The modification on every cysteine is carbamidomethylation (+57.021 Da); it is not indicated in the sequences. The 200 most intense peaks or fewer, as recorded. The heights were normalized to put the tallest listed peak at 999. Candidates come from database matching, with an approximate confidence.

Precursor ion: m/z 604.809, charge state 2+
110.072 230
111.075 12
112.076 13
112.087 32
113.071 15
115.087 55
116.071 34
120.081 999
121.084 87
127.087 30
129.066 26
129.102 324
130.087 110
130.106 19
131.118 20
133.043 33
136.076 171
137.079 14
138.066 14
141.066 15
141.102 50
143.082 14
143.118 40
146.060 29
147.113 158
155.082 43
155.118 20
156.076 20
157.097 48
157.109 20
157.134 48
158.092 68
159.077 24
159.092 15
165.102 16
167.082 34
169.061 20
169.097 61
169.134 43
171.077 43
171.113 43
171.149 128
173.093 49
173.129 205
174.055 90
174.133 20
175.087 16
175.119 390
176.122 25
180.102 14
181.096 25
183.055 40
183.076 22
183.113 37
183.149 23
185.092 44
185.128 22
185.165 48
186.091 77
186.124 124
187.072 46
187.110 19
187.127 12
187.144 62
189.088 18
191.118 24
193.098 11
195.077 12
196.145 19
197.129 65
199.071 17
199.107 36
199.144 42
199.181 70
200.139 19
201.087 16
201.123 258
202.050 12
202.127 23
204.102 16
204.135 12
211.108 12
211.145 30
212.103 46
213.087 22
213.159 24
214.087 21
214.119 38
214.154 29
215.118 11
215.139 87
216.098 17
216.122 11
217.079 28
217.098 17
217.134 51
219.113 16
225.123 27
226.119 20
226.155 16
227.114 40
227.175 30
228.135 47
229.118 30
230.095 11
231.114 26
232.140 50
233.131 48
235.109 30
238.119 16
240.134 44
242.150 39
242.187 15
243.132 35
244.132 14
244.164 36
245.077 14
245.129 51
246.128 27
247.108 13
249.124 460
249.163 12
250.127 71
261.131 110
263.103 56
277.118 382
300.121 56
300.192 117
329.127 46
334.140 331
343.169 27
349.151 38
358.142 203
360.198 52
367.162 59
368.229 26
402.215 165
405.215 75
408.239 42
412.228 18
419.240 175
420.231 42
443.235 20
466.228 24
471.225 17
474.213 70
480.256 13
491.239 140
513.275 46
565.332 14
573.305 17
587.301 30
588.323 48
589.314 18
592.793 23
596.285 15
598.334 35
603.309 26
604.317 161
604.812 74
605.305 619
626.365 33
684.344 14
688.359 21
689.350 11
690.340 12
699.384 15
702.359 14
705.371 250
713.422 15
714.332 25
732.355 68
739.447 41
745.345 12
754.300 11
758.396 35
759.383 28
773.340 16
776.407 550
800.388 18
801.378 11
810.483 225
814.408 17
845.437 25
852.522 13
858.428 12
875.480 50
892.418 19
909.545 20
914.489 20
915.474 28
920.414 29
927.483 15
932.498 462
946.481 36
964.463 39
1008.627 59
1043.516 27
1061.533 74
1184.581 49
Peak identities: y1 = 175.12, y2 = 232.14, y3 = 360.20, y4 = 491.24, y6 = 705.37, y7 = 776.41, y8 = 875.48, y9 = 932.50, y10 = 1061.53, b2 = 277.12, b3 = 334.14, y1-H2O = 157.11, y1-NH3 = 158.09, y3-NH3 = 343.17, y4-NH3 = 474.21, y5-NH3 = 587.30, y7-H2O = 758.40, y7-NH3 = 759.38, y9-H2O = 914.49, y9-NH3 = 915.47, a2 = 249.12, p^2 = 604.81, internal GV-CO = 129.10, internal VA-CO = 143.12, internal AT-H2O = 155.08, internal GV = 157.10, internal EG-CO = 159.08, internal EG-H2O = 169.06, internal VA = 171.11, internal AT = 173.09, internal EG = 187.07, internal TL-CO = 187.14, internal TL-H2O = 197.13, internal TL = 215.14, internal GVA = 228.14, imm. R-NH3 = 112.09, imm. F = 120.08, imm. F+i = 121.08, internal GV-CO+i = 130.11, y1+i = 176.12, a2+i = 250.13
What it could be:
#1 FEGVATLMQGR (99%)
Modifications: none
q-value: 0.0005
Residues the ladder does not order: T6-L7

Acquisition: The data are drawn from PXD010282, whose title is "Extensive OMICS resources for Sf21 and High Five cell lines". Species listed for the study: Spodoptera frugiperda and Trichoplusia ni. Experimental condition: strain: Sf21; material: cells; extract: tryptic peptides, high pH reversed-phase prefractionated; method: MaxQuant Andromeda peak list, HCD FTMS. The peptides come from proteins digested with trypsin. Fragment peaks have been charge-reduced to 1+ wherever their charge could be determined.